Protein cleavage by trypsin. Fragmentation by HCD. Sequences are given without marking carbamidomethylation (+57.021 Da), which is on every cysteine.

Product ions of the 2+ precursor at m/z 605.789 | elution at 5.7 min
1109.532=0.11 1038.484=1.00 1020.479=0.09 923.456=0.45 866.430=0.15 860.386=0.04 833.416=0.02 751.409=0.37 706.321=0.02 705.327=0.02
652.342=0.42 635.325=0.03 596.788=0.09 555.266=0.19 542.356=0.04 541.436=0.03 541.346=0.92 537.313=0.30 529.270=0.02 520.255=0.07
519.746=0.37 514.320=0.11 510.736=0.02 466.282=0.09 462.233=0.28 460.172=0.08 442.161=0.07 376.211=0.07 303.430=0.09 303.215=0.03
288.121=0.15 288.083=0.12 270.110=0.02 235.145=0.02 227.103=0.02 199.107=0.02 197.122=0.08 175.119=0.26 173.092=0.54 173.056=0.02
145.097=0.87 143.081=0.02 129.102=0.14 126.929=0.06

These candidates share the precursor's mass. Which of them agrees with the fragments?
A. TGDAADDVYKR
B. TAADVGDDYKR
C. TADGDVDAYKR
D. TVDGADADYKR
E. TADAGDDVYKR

Choose C, TADGDVDAYKR. b and y ion matches: 6 for A, 8 for B, 17 for C, 6 for D and 11 for E.

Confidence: 99%
Peak annotations: 145.097 a2 | 173.056 internal DG | 173.092 b2 | 175.119 y1 | 270.110 b3-H2O | 288.083 internal DGD | 288.121 b3 | 303.215 y2 | 376.211 y6(2+) | 442.161 b5-H2O | 460.172 b5 | 462.233 y8(2+) | 466.282 y3 | 510.736 y9-H2O(2+) | 519.746 y9(2+) | 537.313 y4 | 555.266 y10(2+) | 596.788 p-H2O(2+) | 635.325 y5-NH3 | 652.342 y5 | 751.409 y6 | 866.430 y7 | 923.456 y8 | 1020.479 y9-H2O | 1038.484 y9 | 1109.532 y10